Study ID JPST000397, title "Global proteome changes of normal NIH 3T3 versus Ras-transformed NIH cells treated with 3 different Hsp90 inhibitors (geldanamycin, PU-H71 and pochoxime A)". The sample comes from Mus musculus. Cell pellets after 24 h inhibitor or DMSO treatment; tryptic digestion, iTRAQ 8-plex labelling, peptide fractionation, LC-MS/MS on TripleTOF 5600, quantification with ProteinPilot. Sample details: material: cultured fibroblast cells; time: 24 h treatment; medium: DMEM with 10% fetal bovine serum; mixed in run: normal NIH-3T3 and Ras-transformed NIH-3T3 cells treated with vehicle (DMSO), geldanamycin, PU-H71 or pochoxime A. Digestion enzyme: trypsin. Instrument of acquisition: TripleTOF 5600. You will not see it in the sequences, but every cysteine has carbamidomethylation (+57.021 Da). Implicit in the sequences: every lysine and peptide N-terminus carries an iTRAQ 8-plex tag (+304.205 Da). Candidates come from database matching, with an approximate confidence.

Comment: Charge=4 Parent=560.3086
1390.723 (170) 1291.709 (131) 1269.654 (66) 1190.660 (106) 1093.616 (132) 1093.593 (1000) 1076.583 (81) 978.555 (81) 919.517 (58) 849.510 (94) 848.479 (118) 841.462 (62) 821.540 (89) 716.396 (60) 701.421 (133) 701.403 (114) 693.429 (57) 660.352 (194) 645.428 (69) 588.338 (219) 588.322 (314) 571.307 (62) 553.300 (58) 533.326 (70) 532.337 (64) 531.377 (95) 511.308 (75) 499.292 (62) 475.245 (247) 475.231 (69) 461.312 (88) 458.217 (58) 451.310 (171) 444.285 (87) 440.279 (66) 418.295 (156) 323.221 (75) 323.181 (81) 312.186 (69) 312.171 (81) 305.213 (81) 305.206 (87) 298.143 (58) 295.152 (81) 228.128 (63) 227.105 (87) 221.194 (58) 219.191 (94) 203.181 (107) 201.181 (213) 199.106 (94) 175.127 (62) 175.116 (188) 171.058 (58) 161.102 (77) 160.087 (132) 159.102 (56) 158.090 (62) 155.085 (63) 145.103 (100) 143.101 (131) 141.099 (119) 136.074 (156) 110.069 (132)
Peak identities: y1 (175.116), y3 (475.245), y4 (588.322), y5 (701.403), y6 (848.479), y7 (919.517), b1 (461.312), b4 (849.510), b5 (978.555), b6 (1093.593), b7 (1190.660), b8 2+ (660.352), b9 (1390.723), y1-NH3 (158.090), y2-NH3 (295.152), y3-NH3 (458.217), y4-NH3 (571.307), b6-NH3 (1076.583), H immonium (110.069), Y immonium (136.074), whole tag (305.213)
Likeliest peptide: RLFQEDPEAFLLYHR
Estimated probability: 90%
Next best: none in contention
Mass error: +6.8 ppm
Share of listed intensity explained: 47%
Measured neutral mass: 2237.205 Da
Order not fixed by the main ion series: L2-Q4, Y13-H14